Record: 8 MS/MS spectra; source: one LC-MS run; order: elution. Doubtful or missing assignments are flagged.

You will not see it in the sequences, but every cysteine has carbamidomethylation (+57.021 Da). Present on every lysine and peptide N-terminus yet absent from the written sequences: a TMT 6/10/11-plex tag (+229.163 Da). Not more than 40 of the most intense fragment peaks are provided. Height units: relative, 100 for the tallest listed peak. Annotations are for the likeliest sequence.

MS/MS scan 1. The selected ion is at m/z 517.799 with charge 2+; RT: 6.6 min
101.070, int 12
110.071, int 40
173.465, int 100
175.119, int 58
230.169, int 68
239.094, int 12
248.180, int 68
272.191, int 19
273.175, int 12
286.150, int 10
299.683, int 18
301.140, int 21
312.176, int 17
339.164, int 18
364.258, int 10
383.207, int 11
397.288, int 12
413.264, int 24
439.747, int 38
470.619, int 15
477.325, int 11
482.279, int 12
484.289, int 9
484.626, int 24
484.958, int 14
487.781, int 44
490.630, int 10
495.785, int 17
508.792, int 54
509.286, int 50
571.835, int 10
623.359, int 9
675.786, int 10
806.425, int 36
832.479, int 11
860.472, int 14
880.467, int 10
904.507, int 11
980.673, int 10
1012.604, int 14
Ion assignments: nothing assigned
Call: no reliable match

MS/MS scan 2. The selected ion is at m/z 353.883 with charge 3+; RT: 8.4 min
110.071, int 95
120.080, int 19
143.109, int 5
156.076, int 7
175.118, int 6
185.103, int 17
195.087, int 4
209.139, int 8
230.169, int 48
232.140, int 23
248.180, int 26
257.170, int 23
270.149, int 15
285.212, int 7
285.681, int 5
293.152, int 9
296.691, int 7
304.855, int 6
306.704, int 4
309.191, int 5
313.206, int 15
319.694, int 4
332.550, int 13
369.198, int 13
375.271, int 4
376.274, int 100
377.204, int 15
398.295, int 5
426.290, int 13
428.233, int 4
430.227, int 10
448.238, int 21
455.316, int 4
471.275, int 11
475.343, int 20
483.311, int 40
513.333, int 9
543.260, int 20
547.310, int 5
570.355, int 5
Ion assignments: nothing assigned
Call: no peptide assigned

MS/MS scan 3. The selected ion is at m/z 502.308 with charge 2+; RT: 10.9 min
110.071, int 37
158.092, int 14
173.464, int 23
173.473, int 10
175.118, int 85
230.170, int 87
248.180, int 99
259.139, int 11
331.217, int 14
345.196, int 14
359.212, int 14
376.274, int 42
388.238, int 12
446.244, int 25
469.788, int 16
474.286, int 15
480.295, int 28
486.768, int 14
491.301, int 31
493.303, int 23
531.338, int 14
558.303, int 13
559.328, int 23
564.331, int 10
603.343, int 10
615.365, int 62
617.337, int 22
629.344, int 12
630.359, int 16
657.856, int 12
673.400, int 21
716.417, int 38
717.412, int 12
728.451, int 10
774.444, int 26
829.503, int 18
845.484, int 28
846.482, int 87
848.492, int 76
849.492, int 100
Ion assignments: y1 +R at 175.118; y6 at 673.400; b1 +T at 331.217; b4 +VGQ at 615.365; b5 +I at 728.451; b6 +T at 829.503; y1-17 at 158.092; y2-17 at 259.139; precursor-18^2+ at 493.303; tag ion at 230.170
Call: TVGQITR, 45%

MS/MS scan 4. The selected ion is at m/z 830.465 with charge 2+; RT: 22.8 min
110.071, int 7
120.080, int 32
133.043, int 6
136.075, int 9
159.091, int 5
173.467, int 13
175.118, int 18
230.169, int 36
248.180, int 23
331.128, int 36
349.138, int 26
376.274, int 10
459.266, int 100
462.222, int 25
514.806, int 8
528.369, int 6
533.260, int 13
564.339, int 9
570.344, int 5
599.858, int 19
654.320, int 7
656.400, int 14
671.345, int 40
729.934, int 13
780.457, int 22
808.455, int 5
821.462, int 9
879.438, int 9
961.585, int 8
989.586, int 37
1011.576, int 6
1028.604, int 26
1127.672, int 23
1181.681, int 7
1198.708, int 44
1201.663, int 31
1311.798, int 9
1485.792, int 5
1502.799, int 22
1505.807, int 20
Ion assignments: nothing assigned
Call: unknown

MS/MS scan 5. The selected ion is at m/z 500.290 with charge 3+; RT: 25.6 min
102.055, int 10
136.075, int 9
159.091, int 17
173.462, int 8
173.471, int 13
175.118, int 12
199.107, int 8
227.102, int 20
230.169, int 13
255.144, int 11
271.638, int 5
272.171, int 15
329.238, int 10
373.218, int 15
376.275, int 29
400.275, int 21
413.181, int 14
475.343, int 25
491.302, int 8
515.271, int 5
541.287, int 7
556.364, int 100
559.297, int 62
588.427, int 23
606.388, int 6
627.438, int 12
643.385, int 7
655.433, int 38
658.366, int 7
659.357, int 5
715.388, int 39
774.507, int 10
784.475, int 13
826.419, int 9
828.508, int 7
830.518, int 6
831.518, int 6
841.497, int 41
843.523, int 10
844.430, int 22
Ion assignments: y1 +R at 175.118; y2 +P at 272.171; y3 +T at 373.218; y4 +W at 559.297; y5 +V at 658.366; y6 +G at 715.388; y7 +E at 844.430; b1 +V at 329.238; b2 +A at 400.275; b4 +VG at 556.364; b5 +V at 655.433; b6 +E at 784.475; b7 +G at 841.497; y2-17 at 255.144; y4-18 at 541.287; y4-17^2+ at 271.638; y7-18 at 826.419; a5 at 627.438; internal-TP at 199.107; immonium E at 102.055; immonium W at 159.091; tag ion at 230.169
Call: VAVGVEGVWTPR, 99%

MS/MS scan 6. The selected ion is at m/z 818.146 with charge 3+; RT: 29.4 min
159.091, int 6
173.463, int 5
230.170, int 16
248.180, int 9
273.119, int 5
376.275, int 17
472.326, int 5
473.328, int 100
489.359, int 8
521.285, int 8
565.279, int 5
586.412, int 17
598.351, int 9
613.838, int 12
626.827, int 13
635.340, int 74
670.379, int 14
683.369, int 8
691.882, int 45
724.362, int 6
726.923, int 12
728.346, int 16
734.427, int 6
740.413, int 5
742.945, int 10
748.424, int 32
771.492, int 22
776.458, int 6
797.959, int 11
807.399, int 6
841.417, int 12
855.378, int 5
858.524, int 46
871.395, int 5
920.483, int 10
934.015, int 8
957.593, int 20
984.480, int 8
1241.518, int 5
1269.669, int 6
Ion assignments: nothing assigned
Call: no peptide assigned

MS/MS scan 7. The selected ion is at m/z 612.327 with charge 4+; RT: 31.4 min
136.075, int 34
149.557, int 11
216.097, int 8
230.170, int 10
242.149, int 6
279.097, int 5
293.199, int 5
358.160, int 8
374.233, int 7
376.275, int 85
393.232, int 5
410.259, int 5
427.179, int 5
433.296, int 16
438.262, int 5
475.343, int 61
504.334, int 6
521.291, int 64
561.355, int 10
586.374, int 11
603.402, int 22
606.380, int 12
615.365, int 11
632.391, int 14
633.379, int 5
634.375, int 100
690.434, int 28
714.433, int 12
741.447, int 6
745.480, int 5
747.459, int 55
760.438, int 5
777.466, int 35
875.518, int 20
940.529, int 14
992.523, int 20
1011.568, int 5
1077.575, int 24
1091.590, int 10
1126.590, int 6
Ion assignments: nothing assigned
Call: unknown
Some peaks fit a peptide that may have been co-isolated: ISNAVYDVIAQGK (3+, m/z 612.69): y1 at 376.275; y2 at 433.296; y3 at 561.355; b4 at 615.365; y4 at 632.391; b5 at 714.433; y5 at 745.480; b7 at 992.523; b8 at 1091.590

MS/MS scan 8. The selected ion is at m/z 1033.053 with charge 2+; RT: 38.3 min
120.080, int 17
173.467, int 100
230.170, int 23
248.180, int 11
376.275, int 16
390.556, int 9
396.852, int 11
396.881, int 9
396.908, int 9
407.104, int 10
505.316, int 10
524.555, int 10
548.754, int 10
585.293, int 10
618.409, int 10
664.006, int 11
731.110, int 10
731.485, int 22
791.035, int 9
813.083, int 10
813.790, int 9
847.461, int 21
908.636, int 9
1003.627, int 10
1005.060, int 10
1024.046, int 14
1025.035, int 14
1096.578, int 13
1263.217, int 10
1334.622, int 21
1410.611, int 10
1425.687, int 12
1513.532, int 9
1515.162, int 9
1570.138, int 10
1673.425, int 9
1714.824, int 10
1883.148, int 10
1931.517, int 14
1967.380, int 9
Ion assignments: nothing assigned
Call: none found

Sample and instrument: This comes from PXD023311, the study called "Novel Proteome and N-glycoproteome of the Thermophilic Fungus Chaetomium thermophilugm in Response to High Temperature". Sample from Thermochaetoides thermophila. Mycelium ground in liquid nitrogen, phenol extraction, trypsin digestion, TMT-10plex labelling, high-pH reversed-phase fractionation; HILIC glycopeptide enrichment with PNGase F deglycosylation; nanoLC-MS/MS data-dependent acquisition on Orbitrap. Proteins were digested with trypsin. Tandem mass spectra were obtained on Q Exactive Plus by means of HCD fragmentation.